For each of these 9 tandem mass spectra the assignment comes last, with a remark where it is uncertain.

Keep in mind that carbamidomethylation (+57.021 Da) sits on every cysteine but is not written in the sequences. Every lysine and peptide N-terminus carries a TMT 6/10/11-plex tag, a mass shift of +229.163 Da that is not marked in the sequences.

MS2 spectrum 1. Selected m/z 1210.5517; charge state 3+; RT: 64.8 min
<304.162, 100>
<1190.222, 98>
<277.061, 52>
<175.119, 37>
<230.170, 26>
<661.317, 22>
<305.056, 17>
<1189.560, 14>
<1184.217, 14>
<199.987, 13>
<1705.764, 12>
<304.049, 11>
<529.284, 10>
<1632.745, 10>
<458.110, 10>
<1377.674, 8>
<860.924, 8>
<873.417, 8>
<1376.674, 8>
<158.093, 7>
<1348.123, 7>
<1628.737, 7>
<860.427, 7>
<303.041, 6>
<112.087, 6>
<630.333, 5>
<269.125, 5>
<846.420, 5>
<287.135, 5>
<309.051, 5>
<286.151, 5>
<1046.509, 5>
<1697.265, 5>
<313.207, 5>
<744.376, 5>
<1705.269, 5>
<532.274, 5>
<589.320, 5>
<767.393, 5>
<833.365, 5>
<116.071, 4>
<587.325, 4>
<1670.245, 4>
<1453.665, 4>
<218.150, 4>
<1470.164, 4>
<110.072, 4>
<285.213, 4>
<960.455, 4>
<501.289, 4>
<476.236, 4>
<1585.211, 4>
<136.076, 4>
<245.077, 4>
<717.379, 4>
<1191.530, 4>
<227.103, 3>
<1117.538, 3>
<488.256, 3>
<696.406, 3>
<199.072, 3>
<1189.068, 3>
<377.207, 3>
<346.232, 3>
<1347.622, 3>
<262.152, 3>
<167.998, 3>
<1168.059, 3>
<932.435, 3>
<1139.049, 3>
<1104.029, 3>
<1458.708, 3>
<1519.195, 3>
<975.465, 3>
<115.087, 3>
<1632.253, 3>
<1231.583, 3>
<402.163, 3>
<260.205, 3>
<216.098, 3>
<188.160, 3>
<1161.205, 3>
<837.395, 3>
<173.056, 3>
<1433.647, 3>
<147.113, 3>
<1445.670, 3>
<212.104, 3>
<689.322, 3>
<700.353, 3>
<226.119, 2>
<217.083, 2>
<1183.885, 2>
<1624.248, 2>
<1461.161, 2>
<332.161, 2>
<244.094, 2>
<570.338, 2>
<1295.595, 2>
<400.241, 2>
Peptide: M(ox)SETNESNDTAAQSAEGERPSFLVGDEIDER [0.90]
Modifications: oxidation on M1 | Monoisotopic mass: 3628.6274 Da | Share of listed intensity explained: 37% | Order not shown by the fragments: S2-E3, T4-D9, T10-R19, P20-L23, G25-D26, I28-D29
Marked peaks: y2 at 304.162, y1 at 175.119, intact tag at 230.170, y5 at 661.317, b3-CH4SO at 529.284, y12 iso1 at 1377.674, b6-CH4SO at 873.417, y12 at 1376.674, y1-NH3 at 158.093, Imm-R-NH3 at 112.087, b4-CH4SO at 630.333, y2-NH3 at 287.135, y2-H2O at 286.151, b5-CH4SO at 744.376, y4 at 532.274, y7 at 833.365, b7-CH4SO at 960.455, y22++ at 1189.068, b1 at 377.207, y8 at 932.435, y28++ at 1519.195, y3-NH3 at 402.163, int. PSF at 332.161, b2-CH4SO at 400.241

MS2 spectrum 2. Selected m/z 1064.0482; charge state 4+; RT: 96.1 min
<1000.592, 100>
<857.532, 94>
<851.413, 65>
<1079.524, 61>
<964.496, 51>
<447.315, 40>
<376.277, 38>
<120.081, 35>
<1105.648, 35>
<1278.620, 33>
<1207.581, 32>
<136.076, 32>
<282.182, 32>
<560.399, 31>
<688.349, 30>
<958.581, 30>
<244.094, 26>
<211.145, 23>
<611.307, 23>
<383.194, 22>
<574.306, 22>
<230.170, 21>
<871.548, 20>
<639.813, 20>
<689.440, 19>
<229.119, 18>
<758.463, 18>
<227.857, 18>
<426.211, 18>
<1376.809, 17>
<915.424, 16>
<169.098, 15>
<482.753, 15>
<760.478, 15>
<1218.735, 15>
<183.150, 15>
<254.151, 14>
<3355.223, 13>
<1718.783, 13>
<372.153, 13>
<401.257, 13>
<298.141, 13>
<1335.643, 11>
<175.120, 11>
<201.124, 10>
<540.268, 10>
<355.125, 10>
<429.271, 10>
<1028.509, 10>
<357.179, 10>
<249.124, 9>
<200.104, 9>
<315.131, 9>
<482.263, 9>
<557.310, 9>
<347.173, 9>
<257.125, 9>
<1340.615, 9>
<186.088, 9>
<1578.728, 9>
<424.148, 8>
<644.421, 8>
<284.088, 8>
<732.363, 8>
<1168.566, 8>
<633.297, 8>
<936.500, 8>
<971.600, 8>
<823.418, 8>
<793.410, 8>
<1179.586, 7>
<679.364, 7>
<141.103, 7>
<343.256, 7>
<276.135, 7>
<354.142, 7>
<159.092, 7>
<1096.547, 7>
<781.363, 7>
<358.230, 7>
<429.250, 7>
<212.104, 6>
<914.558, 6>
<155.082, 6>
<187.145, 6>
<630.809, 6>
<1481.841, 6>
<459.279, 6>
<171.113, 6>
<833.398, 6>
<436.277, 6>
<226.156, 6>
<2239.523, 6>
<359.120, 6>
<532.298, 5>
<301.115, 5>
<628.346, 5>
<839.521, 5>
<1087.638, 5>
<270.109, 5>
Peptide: QTDNYLDQAGQDASIPLAFQAGDDIGTLFTPAELAK [0.99]
Modifications: only the fixed ones | Monoisotopic mass: 4252.1581 Da | Share of listed intensity explained: 67% | Order not shown by the fragments: Q11-D12, A13-I25, G26-T27
Marked peaks: y6 at 857.532, b5 at 851.413, b7 at 1079.524, b6 at 964.496, y2 at 447.315, y1 at 376.277, Imm-F at 120.081, y8 at 1105.648, b9 at 1278.620, b8 at 1207.581, Imm-Y at 136.076, int. PLA at 282.182, y3 at 560.399, b4 at 688.349, y7 at 958.581, int. DQ at 244.094, int. IP at 211.145, b3 at 574.306, intact tag at 230.170, y4 at 689.440, int. LD at 229.119, y11 at 1376.809, int. PA at 169.098, y5 at 760.478, y9 at 1218.735, int. IP-CO at 183.150, b14-H2O at 1718.783, int. DQAG at 372.153, int. PAE at 298.141, b10 at 1335.643, int. SI at 201.124, y6++ at 429.271, int. LDQ at 357.179, int. FT at 249.124, int. QA at 200.104, int. DQA at 315.131, int. PAELA at 482.263, int. PLAFQ at 557.310, int. AFQ at 347.173, int. QAG at 257.125, int. GQ at 186.088, b12 at 1578.728, a6 at 936.500, a5 at 823.418, a8 at 1179.586, int. PA-CO at 141.103, int. FQ at 276.135, b1 at 358.230, int. PLAF at 429.250, b2 at 459.279, int. IG at 171.113, b5-H2O at 833.398, int. AGDD at 359.120, int. GQD at 301.115, int. PLAFQA at 628.346, y6-H2O at 839.521, y8-H2O at 1087.638

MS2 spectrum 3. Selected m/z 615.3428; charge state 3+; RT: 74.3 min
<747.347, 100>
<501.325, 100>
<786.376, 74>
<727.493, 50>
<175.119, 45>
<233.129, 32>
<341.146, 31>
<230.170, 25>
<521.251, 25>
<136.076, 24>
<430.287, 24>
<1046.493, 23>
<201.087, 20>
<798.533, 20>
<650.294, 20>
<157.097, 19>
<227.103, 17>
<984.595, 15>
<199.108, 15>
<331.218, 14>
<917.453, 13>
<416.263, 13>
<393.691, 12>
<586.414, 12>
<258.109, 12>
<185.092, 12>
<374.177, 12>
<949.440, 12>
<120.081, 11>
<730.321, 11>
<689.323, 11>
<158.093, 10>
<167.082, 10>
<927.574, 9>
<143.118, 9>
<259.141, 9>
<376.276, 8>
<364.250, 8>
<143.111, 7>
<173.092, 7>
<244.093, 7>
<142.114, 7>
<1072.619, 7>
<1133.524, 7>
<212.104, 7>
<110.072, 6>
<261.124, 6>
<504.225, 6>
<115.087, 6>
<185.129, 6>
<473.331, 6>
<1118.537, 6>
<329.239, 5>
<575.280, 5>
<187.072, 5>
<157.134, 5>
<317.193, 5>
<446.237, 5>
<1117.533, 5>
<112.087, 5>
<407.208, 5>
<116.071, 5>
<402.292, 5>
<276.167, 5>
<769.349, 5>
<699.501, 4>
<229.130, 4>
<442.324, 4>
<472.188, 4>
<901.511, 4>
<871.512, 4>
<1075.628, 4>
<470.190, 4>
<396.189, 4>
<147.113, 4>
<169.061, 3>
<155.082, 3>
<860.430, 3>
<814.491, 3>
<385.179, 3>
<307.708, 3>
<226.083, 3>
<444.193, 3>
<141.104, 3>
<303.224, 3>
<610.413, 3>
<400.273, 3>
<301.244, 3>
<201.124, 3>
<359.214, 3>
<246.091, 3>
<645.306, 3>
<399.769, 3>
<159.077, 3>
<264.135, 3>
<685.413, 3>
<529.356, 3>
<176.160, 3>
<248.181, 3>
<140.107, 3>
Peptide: TVAIIAEGIPENMTR [0.99]
Modifications: only the fixed ones | Monoisotopic mass: 1843.0076 Da | Share of listed intensity explained: 62% | Order not shown by the fragments: none
Marked peaks: y6 at 747.347, b3 at 501.325, b5 at 727.493, y1 at 175.119, int. PEN at 341.146, intact tag at 230.170, y4 at 521.251, b2 at 430.287, y9 at 1046.493, int. AE at 201.087, b6 at 798.533, y5 at 650.294, int. PE at 227.103, b8 at 984.595, int. PE-CO at 199.108, b1 at 331.218, y8 at 917.453, int. AEG at 258.109, y6++ at 374.177, y6-NH3 at 730.321, y1-NH3 at 158.093, b7 at 927.574, y2-NH3 at 259.141, int. AE-CO at 173.092, int. EN at 244.093, y4-NH3 at 504.225, int. AI at 185.129, a3 at 473.331, y10 iso1 at 1118.537, int. EG at 187.072, int. AI-CO at 157.134, y10 at 1117.533, Imm-R-NH3 at 112.087, y3 at 407.208, a2 at 402.292, y2 at 276.167, a5 at 699.501, int. PENM at 472.188, int. EG-H2O at 169.061, y7 at 860.430, int. EN-H2O at 226.083, a1 at 303.224, int. NM at 246.091, int. EG-CO at 159.077

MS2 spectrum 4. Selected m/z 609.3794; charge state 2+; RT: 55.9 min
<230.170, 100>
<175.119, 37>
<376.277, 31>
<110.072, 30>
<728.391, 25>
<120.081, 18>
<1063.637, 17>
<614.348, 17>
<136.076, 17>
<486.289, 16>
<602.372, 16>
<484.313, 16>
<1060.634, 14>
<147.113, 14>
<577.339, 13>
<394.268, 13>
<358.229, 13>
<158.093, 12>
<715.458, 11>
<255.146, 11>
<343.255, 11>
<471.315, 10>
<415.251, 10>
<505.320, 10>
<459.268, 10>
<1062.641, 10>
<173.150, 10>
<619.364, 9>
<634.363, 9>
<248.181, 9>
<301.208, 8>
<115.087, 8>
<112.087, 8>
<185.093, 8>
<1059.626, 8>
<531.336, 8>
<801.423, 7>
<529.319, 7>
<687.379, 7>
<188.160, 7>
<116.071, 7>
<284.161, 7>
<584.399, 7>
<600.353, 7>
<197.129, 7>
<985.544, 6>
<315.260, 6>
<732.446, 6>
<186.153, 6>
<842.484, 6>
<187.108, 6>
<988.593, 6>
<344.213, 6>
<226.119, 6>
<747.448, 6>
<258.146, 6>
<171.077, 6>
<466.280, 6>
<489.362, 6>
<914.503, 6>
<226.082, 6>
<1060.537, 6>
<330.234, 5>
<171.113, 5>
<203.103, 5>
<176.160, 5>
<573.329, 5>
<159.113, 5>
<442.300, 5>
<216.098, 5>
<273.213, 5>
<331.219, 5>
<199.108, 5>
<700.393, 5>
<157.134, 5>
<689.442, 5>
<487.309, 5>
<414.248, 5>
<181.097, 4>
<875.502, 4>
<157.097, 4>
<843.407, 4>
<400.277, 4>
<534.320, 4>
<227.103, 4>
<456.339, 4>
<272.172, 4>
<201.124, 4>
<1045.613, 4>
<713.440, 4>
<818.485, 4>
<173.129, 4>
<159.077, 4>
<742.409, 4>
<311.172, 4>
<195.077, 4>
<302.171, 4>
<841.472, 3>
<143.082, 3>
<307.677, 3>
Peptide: IGAIEEK [0.90]
Modifications: only the fixed ones | Monoisotopic mass: 1216.7433 Da | Share of listed intensity explained: 24% | Order not shown by the fragments: none
Marked peaks: intact tag at 230.170, y1 at 376.277, b1 at 343.255, b3 at 471.315, y2 at 505.320, y3 at 634.363, b4 at 584.399, a1 at 315.260, b6 at 842.484, y4 at 747.448, y2-H2O at 487.309, y6 at 875.502, b2 at 400.277, b5 at 713.440, y5 at 818.485

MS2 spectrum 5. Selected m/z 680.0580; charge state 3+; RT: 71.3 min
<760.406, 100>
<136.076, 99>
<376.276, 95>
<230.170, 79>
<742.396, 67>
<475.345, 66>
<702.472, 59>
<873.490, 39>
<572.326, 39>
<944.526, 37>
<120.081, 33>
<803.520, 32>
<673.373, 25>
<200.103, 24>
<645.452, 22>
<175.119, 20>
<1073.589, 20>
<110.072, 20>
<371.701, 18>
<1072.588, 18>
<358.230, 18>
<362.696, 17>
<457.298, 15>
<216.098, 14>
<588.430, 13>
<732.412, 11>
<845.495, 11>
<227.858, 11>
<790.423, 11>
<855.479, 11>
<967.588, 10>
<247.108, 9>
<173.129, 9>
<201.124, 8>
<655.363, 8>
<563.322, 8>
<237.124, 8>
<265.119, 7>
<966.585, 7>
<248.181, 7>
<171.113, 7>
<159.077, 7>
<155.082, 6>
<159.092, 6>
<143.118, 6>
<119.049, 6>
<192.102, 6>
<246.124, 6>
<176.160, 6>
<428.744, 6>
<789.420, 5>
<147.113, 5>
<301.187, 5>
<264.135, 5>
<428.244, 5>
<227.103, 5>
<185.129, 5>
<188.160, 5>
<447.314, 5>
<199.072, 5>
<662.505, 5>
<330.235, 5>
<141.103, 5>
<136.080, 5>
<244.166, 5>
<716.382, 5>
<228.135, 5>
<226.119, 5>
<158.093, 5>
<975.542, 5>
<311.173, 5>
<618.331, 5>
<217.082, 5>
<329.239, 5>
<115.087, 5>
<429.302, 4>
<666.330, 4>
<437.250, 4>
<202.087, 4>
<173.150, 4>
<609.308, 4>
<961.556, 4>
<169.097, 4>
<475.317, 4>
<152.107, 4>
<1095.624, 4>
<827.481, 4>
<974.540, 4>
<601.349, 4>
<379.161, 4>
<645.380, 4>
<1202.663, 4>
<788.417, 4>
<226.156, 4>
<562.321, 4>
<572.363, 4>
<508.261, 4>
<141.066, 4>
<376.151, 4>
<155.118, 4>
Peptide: QVDTSIAQYTGGLVK [0.99]
Modifications: only the fixed ones | Monoisotopic mass: 2037.1512 Da | Share of listed intensity explained: 73% | Order not shown by the fragments: none
Marked peaks: b5 at 760.406, Imm-Y at 136.076, y1 at 376.276, intact tag at 230.170, b5-H2O at 742.396, y2 at 475.345, y5 at 702.472, b6 at 873.490, b3 at 572.326, b7 at 944.526, y6 at 803.520, b4 at 673.373, int. AQ at 200.103, y4 at 645.452, b8 iso1 at 1073.589, b8 at 1072.588, b1 at 358.230, b2 at 457.298, int. TGG at 216.098, y3 at 588.430, a5 at 732.412, a6 at 845.495, b6-H2O at 855.479, int. YT-H2O at 247.108, int. SI-CO at 173.129, int. SI at 201.124, b4-H2O at 655.363, int. YT-CO at 237.124, int. YT at 265.119, y7 at 966.585, int. GL at 171.113, int. TG at 159.077, int. GL-CO at 143.118, int. IA at 185.129, int. DT-H2O at 199.072, a1 at 330.235, int. GGL at 228.135, int. DT at 217.082, a2 at 429.302, int. YTGG at 379.161, a4 at 645.380, int. TG-H2O at 141.066

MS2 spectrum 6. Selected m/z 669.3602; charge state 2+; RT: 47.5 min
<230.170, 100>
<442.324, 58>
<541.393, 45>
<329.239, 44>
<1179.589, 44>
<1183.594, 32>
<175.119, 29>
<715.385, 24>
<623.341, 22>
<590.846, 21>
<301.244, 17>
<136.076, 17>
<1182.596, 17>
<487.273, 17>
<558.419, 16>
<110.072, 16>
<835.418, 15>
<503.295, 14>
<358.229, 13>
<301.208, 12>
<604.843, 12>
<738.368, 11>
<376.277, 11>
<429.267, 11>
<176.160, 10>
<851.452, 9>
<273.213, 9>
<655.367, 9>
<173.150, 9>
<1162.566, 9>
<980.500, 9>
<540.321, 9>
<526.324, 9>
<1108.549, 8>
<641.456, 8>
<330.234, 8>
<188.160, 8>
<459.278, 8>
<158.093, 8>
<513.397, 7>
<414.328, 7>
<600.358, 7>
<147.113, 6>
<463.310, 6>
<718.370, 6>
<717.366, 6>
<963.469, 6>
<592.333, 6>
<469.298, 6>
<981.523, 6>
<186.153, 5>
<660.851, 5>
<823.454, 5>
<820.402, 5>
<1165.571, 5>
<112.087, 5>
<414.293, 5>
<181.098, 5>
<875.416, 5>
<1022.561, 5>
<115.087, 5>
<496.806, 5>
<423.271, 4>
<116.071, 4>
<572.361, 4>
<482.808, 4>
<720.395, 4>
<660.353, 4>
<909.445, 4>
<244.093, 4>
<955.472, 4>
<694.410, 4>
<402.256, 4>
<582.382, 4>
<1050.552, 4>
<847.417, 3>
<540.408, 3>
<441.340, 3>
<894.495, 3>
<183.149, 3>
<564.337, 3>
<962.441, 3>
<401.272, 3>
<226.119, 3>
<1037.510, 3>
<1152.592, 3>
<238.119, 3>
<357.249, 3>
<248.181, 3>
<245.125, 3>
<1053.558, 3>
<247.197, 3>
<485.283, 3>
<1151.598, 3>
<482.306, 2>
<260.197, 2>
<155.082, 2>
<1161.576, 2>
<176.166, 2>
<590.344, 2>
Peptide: QELDCSK [0.99]
Modifications: only the fixed ones | Monoisotopic mass: 1336.7062 Da | Share of listed intensity explained: 28% | Order not shown by the fragments: none
Marked peaks: intact tag at 230.170, b4 at 715.385, y3 at 623.341, b2 at 487.273, b1 at 358.229, y4 at 738.368, y1 at 376.277, y5 at 851.452, y6 at 980.500, a1 at 330.234, a2 at 459.278, b3 at 600.358, y2 at 463.310, y6-NH3 at 963.469, prec-NH3++ at 660.851, b5 at 875.416, a3 at 572.361, prec-H2O++ at 660.353, a5 at 847.417, b6 at 962.441

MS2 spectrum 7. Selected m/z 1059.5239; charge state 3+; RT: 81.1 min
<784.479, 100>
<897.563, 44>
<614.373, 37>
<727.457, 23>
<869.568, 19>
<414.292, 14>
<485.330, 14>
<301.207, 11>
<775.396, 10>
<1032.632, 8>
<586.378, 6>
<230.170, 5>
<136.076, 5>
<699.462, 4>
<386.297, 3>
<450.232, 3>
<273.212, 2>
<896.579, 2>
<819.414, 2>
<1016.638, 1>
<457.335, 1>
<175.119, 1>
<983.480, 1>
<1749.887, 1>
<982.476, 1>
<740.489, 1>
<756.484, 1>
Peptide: MSLEEYYNAVPAEQQNIYYLAAPNR [0.60]
Marked peaks: intact tag at 230.170, Imm-Y at 136.076, b5 at 819.414, y1 at 175.119, b6 iso1 at 983.480, b6 at 982.476

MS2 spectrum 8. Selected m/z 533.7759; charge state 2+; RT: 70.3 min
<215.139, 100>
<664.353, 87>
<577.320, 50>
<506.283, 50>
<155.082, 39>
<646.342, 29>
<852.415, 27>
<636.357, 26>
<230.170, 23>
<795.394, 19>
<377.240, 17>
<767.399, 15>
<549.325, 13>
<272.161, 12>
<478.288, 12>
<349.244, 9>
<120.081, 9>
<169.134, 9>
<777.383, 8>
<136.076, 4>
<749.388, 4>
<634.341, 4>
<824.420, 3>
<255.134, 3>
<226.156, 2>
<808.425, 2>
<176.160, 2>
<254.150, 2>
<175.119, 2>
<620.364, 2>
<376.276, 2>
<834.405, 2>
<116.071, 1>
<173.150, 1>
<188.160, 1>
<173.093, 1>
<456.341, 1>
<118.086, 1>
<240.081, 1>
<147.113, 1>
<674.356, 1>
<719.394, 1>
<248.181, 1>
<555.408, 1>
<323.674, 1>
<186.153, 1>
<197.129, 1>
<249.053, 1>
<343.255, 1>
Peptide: FEASMGPV [0.99]
Modifications: only the fixed ones | Monoisotopic mass: 1065.5368 Da | Share of listed intensity explained: 91% | Order not shown by the fragments: none
Marked peaks: y2 at 215.139, b4 at 664.353, b3 at 577.320, b2 at 506.283, int. GP at 155.082, b4-H2O at 646.342, b6 at 852.415, a4 at 636.357, intact tag at 230.170, b5 at 795.394, b1 at 377.240, a5 at 767.399, a3 at 549.325, y3 at 272.161, a2 at 478.288, a1 at 349.244, Imm-F at 120.081, b5-H2O at 777.383, a6 at 824.420, y3-H2O at 254.150, b6-H2O at 834.405, y1 at 118.086, y2-H2O at 197.129

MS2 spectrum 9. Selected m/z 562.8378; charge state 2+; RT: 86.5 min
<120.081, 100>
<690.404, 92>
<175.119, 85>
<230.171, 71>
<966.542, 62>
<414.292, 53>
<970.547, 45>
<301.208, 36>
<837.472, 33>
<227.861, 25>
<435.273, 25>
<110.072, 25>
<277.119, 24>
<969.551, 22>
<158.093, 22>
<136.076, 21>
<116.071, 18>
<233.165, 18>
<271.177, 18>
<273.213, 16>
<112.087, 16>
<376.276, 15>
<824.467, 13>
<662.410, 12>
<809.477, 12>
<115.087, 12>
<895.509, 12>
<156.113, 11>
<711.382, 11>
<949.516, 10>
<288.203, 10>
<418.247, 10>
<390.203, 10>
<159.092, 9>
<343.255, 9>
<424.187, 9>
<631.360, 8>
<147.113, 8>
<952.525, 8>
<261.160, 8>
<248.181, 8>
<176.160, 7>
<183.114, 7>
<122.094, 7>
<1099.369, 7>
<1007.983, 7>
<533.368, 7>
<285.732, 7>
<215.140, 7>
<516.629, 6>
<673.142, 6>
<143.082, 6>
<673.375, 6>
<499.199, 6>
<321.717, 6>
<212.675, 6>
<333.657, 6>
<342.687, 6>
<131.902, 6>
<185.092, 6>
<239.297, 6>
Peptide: AIFEFLR [0.95]
Modifications: only the fixed ones | Monoisotopic mass: 1123.6593 Da | Share of listed intensity explained: 61% | Order not shown by the fragments: F3-E4
Marked peaks: Imm-F at 120.081, b4 at 690.404, y1 at 175.119, intact tag at 230.171, b2 at 414.292, b1 at 301.208, b5 at 837.472, y3 at 435.273, int. FE at 277.119, y1-NH3 at 158.093, int. IF-CO at 233.165, y2-NH3 at 271.177, a1 at 273.213, Imm-R-NH3 at 112.087, y6 at 824.467, a4 at 662.410, a5 at 809.477, y5 at 711.382, y2 at 288.203, y3-NH3 at 418.247, int. IFE at 390.203, int. FEF at 424.187, int. IF at 261.160, a3 at 533.368

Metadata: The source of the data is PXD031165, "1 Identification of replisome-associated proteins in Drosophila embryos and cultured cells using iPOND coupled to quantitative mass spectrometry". Organism: Drosophila melanogaster. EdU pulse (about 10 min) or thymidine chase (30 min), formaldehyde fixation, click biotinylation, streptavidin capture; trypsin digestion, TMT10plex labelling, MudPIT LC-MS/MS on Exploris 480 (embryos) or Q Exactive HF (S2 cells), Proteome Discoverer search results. Conditions of this sample: extract: iPOND streptavidin pull-down of EdU-labelled nascent chromatin; multiplexed conditions: EdU pulse and thymidine chase replicates. Proteins were proteolysed with trypsin. Method used for fragmentation: HCD.